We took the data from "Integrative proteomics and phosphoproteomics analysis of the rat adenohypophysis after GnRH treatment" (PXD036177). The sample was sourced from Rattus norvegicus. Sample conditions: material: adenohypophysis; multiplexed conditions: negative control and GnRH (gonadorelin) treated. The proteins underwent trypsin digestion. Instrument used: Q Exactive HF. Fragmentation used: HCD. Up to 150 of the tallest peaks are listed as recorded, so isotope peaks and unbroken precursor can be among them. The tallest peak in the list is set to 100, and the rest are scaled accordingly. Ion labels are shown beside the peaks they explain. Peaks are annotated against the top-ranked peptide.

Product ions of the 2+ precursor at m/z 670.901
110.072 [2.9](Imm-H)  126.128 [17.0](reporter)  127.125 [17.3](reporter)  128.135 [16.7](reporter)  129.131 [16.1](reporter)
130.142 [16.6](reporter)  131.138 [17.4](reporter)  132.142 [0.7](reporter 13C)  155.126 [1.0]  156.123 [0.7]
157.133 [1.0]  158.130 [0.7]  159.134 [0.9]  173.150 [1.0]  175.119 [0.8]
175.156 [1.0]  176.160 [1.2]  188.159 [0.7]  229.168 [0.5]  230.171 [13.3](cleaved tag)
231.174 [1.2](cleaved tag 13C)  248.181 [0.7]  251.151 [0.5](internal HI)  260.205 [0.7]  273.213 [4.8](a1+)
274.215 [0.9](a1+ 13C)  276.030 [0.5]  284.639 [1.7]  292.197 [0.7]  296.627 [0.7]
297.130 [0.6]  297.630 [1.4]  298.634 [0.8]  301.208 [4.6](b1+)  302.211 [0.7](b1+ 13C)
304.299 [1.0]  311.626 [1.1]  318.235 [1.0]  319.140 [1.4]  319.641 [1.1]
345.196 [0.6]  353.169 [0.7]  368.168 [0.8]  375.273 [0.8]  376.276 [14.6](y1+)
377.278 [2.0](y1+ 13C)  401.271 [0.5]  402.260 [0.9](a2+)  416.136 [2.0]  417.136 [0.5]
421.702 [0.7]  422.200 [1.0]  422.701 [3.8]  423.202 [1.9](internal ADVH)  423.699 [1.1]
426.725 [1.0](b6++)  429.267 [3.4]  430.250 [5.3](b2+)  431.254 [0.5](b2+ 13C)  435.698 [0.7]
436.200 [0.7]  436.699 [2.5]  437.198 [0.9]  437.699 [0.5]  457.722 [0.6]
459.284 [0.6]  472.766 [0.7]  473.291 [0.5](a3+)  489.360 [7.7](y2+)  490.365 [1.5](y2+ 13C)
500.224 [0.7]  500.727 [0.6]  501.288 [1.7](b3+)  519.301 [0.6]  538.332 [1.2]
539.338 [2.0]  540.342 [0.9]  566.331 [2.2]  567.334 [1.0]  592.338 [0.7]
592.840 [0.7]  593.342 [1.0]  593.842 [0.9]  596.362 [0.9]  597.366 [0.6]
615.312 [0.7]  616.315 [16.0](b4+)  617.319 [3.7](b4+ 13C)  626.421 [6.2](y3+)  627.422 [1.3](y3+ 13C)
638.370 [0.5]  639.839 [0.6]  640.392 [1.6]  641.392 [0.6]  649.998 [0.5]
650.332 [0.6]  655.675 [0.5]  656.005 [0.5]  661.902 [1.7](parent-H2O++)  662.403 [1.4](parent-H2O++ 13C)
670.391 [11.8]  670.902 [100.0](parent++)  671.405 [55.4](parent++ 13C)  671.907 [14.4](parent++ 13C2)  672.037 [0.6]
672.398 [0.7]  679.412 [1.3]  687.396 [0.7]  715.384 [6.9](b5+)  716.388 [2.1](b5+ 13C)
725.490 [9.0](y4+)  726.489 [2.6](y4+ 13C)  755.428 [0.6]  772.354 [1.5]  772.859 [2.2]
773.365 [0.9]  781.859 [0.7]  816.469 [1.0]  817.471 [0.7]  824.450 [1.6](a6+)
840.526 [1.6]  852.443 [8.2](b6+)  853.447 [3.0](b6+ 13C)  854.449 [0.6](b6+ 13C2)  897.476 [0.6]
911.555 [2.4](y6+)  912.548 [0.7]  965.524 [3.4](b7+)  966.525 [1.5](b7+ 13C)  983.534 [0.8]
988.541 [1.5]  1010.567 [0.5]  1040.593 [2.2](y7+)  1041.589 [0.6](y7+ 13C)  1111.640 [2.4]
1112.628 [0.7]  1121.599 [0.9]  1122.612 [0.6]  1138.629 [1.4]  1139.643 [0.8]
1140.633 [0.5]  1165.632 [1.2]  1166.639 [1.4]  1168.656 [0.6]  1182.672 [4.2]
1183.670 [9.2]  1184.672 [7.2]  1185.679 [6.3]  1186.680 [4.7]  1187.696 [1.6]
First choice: (+229.16)-AEADVHIK(+229.16)
Posterior probability: 99%
Modifications: a TMT 6/10/11-plex tag on the N-terminus and a TMT 6/10/11-plex tag on K8 | Molecular formula: C54[13C]8H103N13[15N]2O17 | Theoretical neutral mass: 1339.7865 Da | Cleavages seen: 7 of 7 | From protein: Microtubule-associated protein 1B (Map1b, P15205) | Residues: 973-980 | Organism: Rattus norvegicus | Precursor neutral mass: 1339.787 Da